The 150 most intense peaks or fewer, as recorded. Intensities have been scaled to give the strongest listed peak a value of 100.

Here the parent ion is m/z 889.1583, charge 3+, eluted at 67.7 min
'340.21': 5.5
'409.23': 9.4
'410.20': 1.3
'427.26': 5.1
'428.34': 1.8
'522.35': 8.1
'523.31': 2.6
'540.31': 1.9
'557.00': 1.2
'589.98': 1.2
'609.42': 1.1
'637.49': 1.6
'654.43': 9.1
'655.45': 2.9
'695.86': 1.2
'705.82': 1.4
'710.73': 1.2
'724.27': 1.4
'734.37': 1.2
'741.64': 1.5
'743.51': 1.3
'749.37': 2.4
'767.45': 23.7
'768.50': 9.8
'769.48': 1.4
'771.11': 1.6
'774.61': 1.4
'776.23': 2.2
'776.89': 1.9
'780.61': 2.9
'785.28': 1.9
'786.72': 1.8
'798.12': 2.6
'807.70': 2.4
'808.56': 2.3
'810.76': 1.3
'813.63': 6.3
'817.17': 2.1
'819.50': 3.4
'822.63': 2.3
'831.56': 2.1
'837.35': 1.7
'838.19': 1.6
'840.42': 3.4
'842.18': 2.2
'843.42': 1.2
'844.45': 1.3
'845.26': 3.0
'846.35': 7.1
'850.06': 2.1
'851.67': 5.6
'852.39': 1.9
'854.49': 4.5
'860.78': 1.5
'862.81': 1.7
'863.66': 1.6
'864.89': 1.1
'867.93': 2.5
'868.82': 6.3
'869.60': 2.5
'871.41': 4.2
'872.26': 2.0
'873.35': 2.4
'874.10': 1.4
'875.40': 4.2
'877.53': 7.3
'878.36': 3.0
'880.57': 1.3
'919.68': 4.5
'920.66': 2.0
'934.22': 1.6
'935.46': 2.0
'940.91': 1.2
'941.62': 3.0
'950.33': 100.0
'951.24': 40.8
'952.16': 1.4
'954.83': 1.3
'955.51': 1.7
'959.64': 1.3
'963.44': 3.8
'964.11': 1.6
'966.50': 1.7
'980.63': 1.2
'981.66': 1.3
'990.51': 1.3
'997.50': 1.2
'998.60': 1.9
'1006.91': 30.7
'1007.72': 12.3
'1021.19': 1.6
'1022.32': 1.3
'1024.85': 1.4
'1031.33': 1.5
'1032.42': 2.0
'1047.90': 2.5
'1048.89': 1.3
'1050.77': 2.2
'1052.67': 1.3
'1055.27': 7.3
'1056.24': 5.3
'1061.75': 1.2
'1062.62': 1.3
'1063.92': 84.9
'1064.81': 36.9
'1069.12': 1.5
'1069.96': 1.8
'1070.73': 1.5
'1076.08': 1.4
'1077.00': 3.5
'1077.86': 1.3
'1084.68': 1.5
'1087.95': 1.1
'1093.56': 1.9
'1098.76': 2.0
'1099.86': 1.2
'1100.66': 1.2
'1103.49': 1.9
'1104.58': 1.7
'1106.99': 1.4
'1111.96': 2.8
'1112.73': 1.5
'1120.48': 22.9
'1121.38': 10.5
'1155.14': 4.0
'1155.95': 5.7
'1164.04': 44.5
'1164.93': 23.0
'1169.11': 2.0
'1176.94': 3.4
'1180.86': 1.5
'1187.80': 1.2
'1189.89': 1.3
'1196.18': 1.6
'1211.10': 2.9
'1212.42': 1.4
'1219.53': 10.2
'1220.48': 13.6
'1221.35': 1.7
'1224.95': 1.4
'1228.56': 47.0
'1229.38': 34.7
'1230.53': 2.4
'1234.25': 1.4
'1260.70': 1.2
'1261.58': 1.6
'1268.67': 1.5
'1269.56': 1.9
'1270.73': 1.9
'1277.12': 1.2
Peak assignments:
mz,ion
340.21,b3+
409.23,b4-H2O+
410.20,b4-H2O+ isotope
522.35,b5-H2O+
523.31,b5-H2O+ isotope
654.43,b6+
655.45,b6+ isotope
767.45,b7+
768.50,b7+ isotope
780.61,y13++
822.63,y7+
919.68,y8+
920.66,y8+ isotope
950.33,y16++
1006.91,y17++
1050.77,y9+
1063.92,y18++
1120.48,y19++
1164.04,y20++
1219.53,y21-H2O++ or y21-NH3++
1228.56,y21++
Peptide: (+26)-LAESLNLPLEQIMHMPQHILLAK - 85%
Monoisotopic mass: 2664.4495 Da
Explained intensity: 49%
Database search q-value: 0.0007
Organism: Bacillus subtilis
Neutral mass: 2664.453 Da
Order not shown by the fragments: L1-A2, P8-E10, Q11-H14, Q17-K23

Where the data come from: Species: Bacillus subtilis subsp. subtilis str. 168. The sample: strain: 168 trp+; material: cells (intracellular proteins); extract: Lys-C digest; method: LTQ Orbitrap Elite, CID. Dissociation method: CID. Fragments were measured at unit resolution, so match them within 0.5 m/z.